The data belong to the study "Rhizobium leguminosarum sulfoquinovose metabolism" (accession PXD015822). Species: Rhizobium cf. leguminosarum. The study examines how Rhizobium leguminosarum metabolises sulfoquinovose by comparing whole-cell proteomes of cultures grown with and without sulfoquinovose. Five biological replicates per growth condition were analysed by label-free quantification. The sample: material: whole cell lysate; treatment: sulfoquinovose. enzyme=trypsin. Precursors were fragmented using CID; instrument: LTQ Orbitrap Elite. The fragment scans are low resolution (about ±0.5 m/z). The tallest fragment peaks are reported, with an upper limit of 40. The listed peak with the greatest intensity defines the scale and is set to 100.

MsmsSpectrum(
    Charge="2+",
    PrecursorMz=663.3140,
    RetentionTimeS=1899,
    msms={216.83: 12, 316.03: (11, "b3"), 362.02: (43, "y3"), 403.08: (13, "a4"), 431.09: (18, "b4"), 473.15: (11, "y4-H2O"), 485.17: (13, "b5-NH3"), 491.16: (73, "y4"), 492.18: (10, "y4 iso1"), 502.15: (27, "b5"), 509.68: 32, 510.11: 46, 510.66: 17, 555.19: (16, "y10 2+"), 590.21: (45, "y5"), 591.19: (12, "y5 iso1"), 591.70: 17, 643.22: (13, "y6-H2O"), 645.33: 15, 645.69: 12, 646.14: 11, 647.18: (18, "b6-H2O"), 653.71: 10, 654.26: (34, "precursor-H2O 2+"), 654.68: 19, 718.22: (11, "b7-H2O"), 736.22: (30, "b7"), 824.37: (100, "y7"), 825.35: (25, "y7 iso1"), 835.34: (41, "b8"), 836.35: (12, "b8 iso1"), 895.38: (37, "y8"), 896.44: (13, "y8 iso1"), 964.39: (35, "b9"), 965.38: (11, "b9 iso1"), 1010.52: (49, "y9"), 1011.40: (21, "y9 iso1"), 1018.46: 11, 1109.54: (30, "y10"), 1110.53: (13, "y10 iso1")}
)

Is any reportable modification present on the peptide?
None.

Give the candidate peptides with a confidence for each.
TDVDAYAVESQK
Reliability: 0.99

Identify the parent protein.
Acetyl-CoA acetyltransferase (A4A59_28895, A0A154IBY4, Rhizobium leguminosarum), residues 164 to 175 (other genes whose proteins hold it: 16).

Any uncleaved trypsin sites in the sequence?
None.

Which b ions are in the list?
b3, b4, b5, b7, b8 and b9.